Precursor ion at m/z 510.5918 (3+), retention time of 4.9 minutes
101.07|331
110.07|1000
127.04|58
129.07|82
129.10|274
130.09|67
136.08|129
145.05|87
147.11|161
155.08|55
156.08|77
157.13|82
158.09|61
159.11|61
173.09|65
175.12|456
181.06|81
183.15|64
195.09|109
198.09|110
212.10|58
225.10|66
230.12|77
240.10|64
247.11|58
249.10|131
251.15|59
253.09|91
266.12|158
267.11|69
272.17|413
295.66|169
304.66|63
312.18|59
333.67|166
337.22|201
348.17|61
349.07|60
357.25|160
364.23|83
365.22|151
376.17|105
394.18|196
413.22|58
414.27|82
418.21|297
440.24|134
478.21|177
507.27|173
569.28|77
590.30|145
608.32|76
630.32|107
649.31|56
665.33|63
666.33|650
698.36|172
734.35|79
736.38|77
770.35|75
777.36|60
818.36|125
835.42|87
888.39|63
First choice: HQQLTQQPEQHR - near certain, 99%
Calculated mass: 1528.7495 Da
Cleavages seen: 10 of 11
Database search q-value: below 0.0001
Source protein: dual-specificity kinase (CHLRE_02g146500v5, A0A2K3E3Q1)
Observed mass: 1528.754 Da
Annotated peaks:
101.07|331 (immonium Q)
110.07|1000 (immonium H)
127.04|58 (?)
129.07|82 (?)
129.10|274 (?)
130.09|67 (?)
136.08|129 (?)
145.05|87 (?)
147.11|161 (?)
155.08|55 (?)
156.08|77 (?)
157.13|82 (?)
158.09|61 (y(1)-NH3)
159.11|61 (?)
173.09|65 (?)
175.12|456 (y(1))
181.06|81 (?)
183.15|64 (?)
195.09|109 (?)
198.09|110 (?)
212.10|58 (int TQ-H2O)
225.10|66 (?)
230.12|77 (int TQ)
240.10|64 (?)
247.11|58 (?)
249.10|131 (b(2)-NH3)
251.15|59 (?)
253.09|91 (?)
266.12|158 (b(2))
267.11|69 (?)
272.17|413 (?)
295.66|169 (b(5)-H2O²⁺)
304.66|63 (b(5)²⁺)
312.18|59 (y(2))
333.67|166 (y(5)²⁺)
337.22|201 (?)
348.17|61 (?)
349.07|60 (?)
357.25|160 (?)
364.23|83 (?)
365.22|151 (?)
376.17|105 (b(3)-H2O)
394.18|196 (b(3))
413.22|58 (?)
414.27|82 (?)
418.21|297 (?)
440.24|134 (y(3))
478.21|177 (?)
507.27|173 (b(4))
569.28|77 (y(4))
590.30|145 (b(5)-H2O)
608.32|76 (b(5))
630.32|107 (?)
649.31|56 (y(5)-NH3)
665.33|63 (?)
666.33|650 (y(5))
698.36|172 (?)
734.35|79 (?)
736.38|77 (b(6))
770.35|75 (?)
777.36|60 (y(6)-NH3)
818.36|125 (?)
835.42|87 (?)
888.39|63 (?)

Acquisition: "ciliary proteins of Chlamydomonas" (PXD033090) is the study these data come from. Organism: Chlamydomonas reinhardtii. Sample conditions: strain: 21gr (CC-1690, mt+); genotype: wild type; material: cilia. The sample was digested using trypsin. The measurements used Q Exactive HF as the mass spectrometer and HCD for fragmentation.